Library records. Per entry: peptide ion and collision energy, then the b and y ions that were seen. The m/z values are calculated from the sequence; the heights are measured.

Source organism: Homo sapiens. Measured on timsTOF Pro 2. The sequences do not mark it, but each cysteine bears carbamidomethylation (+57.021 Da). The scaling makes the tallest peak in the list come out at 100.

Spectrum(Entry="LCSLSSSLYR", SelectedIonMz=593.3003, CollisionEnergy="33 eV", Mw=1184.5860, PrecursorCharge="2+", mz_values=[274.122,338.182,361.154,451.266,538.298,625.330,712.362,735.334,825.446,912.479,1072.509], intensity_values=[75,20,53,9,9,33,91,38,64,100,45], annotation=["b2","y2","b3","y3","y4","y5","y6","b7","y7","y8","y9"])

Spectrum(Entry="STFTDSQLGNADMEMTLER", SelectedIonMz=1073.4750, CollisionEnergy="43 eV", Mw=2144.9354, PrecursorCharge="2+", mz_values=[417.246,649.334,778.376,880.405,1024.444,1266.545,1594.720], intensity_values=[33,76,73,85,85,100,33], annotation=["y3","y5","y6","b8","y8","y11","y14"])

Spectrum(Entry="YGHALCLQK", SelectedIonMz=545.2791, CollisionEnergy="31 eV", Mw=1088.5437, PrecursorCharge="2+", mz_values=[275.171,358.151,388.255,429.188,542.272,548.286,661.370,702.303,732.407,815.387,869.466,943.445], intensity_values=[52,33,71,30,48,70,32,53,69,70,100,63], annotation=["y2","b3","y3","b4","b5","y4","y5","b6","y6","b7","y7","b8"])

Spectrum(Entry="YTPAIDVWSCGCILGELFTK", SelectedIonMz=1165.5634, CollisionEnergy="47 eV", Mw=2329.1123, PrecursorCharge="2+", mz_values=[433.208,508.313,546.292,661.319,694.377,1033.499,1137.597,1384.660,1570.739,1636.750], intensity_values=[39,13,100,35,65,30,12,29,14,25], annotation=["b4","y4","b5","b6","y6","b9","y10","y12","y13","b14"])

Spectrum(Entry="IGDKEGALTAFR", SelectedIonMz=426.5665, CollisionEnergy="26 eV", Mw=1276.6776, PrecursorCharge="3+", mz_values=[322.187,336.172,393.224,443.237,494.272,496.780,543.277,554.293,582.804,600.299,607.356,671.336,678.393,735.415,864.457], intensity_values=[27,21,21,54,100,20,23,27,42,6,13,5,14,35,20], annotation=["y2","b7++","y3","b9++","y4","y9++","b5","y10++","y11++","b6","y5","b7","y6","y7","y8"])

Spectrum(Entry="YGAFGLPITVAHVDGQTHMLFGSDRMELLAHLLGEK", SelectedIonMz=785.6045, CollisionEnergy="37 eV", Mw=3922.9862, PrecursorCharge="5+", mz_values=[221.092,276.155,292.129,333.177,439.198,446.261,496.219,559.345,609.303,663.864,705.400,762.914,767.441,880.525,908.475,920.488,965.017,1030.537,1099.066,1149.590,1242.130,1253.692,1299.644,1349.178,1417.707], intensity_values=[69,54,78,67,14,29,73,100,13,29,31,13,68,28,40,14,87,62,53,14,50,68,56,35,33], annotation=["b2","y2","b3","y3","b4","y4","b5","y5","b6","b13++","y12++","y13++","y7","y8","y16++","b9","y17++","y18++","y19++","y20++","y22++","y11","y23++","y24++","y25++"])

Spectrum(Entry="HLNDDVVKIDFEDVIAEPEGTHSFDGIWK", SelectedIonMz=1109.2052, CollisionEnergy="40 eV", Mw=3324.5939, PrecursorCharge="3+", mz_values=[333.192,480.220,503.298,687.328,820.402,893.444,976.984,1090.532,1169.066,1281.111,1373.648,1423.698,1497.212,1502.691], intensity_values=[32,53,32,100,41,55,42,17,39,38,91,48,15,38], annotation=["y2","b4","y4","y12++","b14++","y16++","b17++","y9","b21++","b23++","y12","y25++","b27++","y13"])

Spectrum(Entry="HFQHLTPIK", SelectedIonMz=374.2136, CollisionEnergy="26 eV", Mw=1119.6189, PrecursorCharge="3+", mz_values=[275.630,285.135,332.172,382.696,413.193,458.297,550.252,663.336,764.384], intensity_values=[12,34,39,65,100,60,83,98,52], annotation=["b4++","b2","b5++","b6++","b3","y4","b4","b5","b6"])

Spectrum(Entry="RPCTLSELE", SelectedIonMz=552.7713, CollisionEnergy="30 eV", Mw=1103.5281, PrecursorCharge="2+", mz_values=[261.145,414.192,515.240,628.324,691.351,715.356,844.398,957.482], intensity_values=[40,28,8,75,30,70,100,35], annotation=["y2","b3","b4","b5","y6","b6","b7","b8"])

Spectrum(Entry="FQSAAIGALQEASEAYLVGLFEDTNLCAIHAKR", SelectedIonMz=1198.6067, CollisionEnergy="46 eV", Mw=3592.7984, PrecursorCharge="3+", mz_values=[276.134,363.166,374.251,434.203,505.241,592.322,618.325,675.346,746.383,855.462,859.467,987.526,1060.552,1183.636,1204.107,1239.626,1274.638,1304.147,1368.177,1424.719,1488.748,1545.290,1580.808,1659.843], intensity_values=[32,100,57,41,32,39,78,29,35,35,41,87,36,17,35,16,35,42,32,81,35,30,41,42], annotation=["b2","b3","y3","b4","b5","y10++","b6","b7","b8","y7","b9","b10","y18++","y10","y21++","y22++","b13","y23++","y24++","y25++","y27++","y28++","y29++","y31++"])

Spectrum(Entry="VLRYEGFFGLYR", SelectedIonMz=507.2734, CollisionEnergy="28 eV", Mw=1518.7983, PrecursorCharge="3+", mz_values=[338.182,369.261,451.266,494.748,508.288,532.324,654.330,655.356,661.367,710.872,718.388,865.457,1069.547], intensity_values=[27,20,33,7,100,25,7,40,43,44,18,37,17], annotation=["y2","b3","y3","y8++","y4","b4","y10++","y5","b5","y11++","b6","b7","b9"])